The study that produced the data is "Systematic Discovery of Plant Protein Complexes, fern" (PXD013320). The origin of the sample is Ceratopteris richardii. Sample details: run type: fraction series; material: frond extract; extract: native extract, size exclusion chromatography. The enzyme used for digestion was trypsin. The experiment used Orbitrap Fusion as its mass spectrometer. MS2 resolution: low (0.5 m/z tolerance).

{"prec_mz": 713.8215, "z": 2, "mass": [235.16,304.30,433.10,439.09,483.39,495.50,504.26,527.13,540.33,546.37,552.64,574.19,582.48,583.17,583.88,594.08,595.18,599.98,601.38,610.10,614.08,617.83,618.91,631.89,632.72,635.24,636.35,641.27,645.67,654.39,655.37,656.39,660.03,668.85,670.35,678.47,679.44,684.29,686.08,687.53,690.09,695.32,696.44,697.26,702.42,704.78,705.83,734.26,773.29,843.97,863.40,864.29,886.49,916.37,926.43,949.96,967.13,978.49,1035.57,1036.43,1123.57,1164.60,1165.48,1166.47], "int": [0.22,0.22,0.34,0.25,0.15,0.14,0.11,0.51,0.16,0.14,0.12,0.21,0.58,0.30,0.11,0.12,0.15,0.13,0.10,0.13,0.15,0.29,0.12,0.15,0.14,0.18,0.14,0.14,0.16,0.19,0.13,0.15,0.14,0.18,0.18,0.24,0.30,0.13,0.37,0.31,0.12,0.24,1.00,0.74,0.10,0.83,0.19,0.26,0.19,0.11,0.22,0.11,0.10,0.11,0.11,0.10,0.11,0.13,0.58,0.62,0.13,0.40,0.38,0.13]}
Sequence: YVEGDESTIEER
Confidence in the match: 0.99
Alternatives: none in contention
PTMs: none | Theoretical neutral mass: 1425.6260 Da | Share of listed intensity explained: 23% | Bond coverage: 7 of 11 | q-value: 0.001 | Residues the ladder does not order: Y1-V2, D5-E6, S7-T8, E11-R12
Peak labels: {"precursor-H2O++": 704.78, "y9": 1035.57, "y10": 1164.60, "y3": 433.10, "y6": 734.26, "a2": 235.16, "y7 or b8-H2O": 863.40, "y2": 304.30, "y4": 546.37, "y8": 978.49, "b10": 1123.57}